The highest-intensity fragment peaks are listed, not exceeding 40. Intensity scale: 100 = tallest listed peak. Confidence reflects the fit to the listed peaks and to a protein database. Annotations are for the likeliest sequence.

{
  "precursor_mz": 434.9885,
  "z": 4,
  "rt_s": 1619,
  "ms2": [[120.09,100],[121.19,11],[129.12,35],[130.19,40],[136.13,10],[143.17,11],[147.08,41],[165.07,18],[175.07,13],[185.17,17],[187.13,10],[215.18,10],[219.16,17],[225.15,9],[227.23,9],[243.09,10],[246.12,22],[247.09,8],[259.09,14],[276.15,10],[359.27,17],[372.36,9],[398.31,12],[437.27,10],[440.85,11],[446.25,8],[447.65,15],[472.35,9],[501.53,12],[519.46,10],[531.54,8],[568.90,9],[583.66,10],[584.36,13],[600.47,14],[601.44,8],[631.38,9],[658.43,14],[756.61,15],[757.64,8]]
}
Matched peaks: 120.09 imm(F); 129.12 y1-H2O; 147.08 y1; 219.16 a2; 246.12 y2; 359.27 y3; 447.65 b8^2; 472.35 y4; 519.46 y9^2; 568.90 b10^2; 584.36 y5-NH3; 631.38 y11^2
Putative IDs:
1. VFQTHSHGIEEILVK (99%)
Elemental formula: C79H125N21O23 | Calculated monoisotopic mass: 1735.9257 Da | Precursor error: -0.5 ppm | Explained intensity: 47% | Protein: Large ribosomal subunit protein bL19 (rplS, P57477) | Neutral mass: 1735.925 Da | Order not fixed by the main ion series: V1-T4, H5-S6, H7-G8, I9-E10

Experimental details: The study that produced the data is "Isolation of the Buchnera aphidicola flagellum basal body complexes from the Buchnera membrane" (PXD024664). Taxon: Buchnera aphidicola str. APS (Acyrthosiphon pisum). Recorded for this sample: strain: APS (symbiont of Acyrthosiphon pisum); material: Buchnera cells isolated from pea aphids; host: Acyrthosiphon pisum line LSR1, 4th instar. Enzymatic digestion was performed using trypsin. Instrument: Orbitrap Fusion. Fragments were measured at unit resolution, so match them within 0.5 m/z.